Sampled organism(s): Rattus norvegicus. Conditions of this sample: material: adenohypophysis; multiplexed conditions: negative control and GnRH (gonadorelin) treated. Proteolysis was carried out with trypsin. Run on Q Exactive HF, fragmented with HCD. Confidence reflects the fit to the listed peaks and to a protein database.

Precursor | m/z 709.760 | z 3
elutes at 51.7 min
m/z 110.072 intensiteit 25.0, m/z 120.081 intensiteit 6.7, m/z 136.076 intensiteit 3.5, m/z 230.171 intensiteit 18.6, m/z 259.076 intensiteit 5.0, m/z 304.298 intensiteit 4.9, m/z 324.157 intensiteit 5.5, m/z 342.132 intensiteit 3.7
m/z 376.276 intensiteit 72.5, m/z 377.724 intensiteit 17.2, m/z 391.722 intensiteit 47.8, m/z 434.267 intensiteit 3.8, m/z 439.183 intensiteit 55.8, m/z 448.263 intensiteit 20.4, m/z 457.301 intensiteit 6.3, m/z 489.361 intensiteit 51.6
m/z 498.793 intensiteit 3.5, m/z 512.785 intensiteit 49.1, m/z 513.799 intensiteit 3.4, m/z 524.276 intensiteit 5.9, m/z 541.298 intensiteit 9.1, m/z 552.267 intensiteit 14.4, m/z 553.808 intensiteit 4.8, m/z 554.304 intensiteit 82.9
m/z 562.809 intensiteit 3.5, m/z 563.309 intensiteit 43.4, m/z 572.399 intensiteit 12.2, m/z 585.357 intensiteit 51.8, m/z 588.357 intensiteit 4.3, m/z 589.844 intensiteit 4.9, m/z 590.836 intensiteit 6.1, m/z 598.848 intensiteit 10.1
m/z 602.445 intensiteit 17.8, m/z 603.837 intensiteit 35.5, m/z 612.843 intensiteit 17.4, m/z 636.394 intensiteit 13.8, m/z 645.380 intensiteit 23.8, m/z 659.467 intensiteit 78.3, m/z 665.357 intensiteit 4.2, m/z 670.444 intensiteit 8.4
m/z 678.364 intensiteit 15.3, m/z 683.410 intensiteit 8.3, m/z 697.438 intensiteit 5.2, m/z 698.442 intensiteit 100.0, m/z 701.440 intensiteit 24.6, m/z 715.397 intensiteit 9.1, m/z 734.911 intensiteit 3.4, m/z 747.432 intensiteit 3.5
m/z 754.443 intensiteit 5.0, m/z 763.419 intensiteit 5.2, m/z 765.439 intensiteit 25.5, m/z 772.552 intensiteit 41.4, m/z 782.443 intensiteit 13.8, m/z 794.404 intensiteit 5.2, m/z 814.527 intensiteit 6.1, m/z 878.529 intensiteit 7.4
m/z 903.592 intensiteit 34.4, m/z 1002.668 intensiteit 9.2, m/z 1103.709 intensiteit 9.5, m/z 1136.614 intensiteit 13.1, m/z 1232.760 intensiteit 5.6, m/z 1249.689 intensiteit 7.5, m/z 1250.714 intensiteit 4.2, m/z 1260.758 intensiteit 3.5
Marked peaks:
y1	376.276
y2	489.361
y3	602.445
y4	659.467
y5	772.552
y6	903.592
y7	1002.668
y8	1103.709
y9	1232.760
b4	588.357
b5	645.380
b6	782.443
b6++	391.722
b7++	448.263
b8++	512.785
b9++	563.309
b10++	612.843
b11++	678.364
b12++	734.911
b13++	763.419
b9-H2O++	554.304
b10-H2O++	603.837
a6	754.443
immonium H	110.072
tag ion	230.171
Peptide call: [+229.1629]-SALSGHLETVMLGLLK[+229.1629] [99%]
Theoretical neutral mass: 2126.2539 Da
Cleavages seen: 12 of 15
Species: Rattus norvegicus
Measured neutral mass: 2126.258 Da
Likely also present: [+229.1629]-NLQIPPEDLIEM[+15.9949]LK[+229.1629] (3+, m/z 709.74): b2 457.301, b3 585.357, y3 636.394, b4 698.442, y4 765.439, y5 878.529, b8 1136.614